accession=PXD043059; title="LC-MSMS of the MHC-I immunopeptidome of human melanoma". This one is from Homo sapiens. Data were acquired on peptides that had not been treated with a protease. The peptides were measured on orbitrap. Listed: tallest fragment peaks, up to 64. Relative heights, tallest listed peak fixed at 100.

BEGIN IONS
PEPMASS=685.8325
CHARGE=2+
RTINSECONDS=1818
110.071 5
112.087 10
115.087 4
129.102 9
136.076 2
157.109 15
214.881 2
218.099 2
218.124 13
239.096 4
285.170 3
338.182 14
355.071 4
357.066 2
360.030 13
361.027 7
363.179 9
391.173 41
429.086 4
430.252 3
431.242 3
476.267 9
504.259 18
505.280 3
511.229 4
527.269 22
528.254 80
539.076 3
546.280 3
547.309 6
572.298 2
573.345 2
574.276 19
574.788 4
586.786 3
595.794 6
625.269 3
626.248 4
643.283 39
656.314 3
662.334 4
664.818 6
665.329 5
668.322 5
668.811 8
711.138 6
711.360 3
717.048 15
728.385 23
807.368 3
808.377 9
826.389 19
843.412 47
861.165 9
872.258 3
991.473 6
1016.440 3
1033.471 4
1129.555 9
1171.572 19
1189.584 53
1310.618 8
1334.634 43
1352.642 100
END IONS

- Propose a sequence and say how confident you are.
  RQAGDDFSRRY (confidence 0.99)

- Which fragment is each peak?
  112.087 (R-NH3 immonium), 136.076 (Y immonium), 285.170 (b2), 338.182 (y2), 511.229 (b5-NH3), 528.254 (b5), 547.309 (int(FSRR)), 586.786 (b10-NH3++), 625.269 (b6-H2O), 626.248 (b6-NH3), 643.283 (b6), 711.360 (y5-NH3), 728.385 (y5), 826.389 (y6-NH3), 843.412 (y6), 1016.440 (b9-NH3), 1033.471 (b9), 1171.572 (b10-H2O), 1189.584 (b10)

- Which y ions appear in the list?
  y2, y5 and y6.

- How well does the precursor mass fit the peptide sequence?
  Against the calculated m/z of 685.8316, the error is +1.3 ppm.

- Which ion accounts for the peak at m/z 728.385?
  What appears at m/z 728.385 is y5, namely the last 5 residues (FSRRY), charge 1+.

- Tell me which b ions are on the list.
  b2, b5, b6, b9 and b10.